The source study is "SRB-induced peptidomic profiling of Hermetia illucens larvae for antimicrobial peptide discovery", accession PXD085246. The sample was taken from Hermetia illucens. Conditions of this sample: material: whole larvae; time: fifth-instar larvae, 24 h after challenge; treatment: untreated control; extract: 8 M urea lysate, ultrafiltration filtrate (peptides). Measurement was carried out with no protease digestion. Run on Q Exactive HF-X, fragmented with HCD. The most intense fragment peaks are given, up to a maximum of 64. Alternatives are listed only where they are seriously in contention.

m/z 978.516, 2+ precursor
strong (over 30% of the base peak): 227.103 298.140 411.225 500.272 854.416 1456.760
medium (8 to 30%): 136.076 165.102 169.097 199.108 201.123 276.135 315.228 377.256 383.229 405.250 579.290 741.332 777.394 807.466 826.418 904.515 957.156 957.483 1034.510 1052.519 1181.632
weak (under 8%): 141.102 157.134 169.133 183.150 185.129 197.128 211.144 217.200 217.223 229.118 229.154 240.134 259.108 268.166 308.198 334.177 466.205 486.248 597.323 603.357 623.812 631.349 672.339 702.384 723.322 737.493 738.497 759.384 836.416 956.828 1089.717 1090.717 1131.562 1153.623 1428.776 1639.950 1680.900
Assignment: FQPSGSHIPTPPPIPEAIA (99%)
Modifications: none
Intensity explained: 58%
Backbone bonds with an ion: 8 of 18
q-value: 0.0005
Protein's organism: Hermetia illucens
Neutral mass: 1955.017 Da
Stretches of unproven order: F1-Q2, P3-H7, P9-T10, P15-A19
Peak annotations: internal PEA (298.140), b8 (854.416), y5 (500.272), b14 (1456.760), internal IPEA (411.225), b10 (1052.519), y9 (904.515), internal PPPI (405.250), internal PSGSHI (579.290), b7 (741.332), b2 (276.135), a8 (826.418), b10-H2O (1034.510), y8 (807.466), y2-H2O (185.129), b13^2 (672.339), internal PPPIPE (631.349), internal PSGSH (466.205), b12^2 (623.812), y17 (1680.900), b2-NH3 (259.108), internal PPI (308.198), b7-H2O (723.322), b11-H2O (1131.562)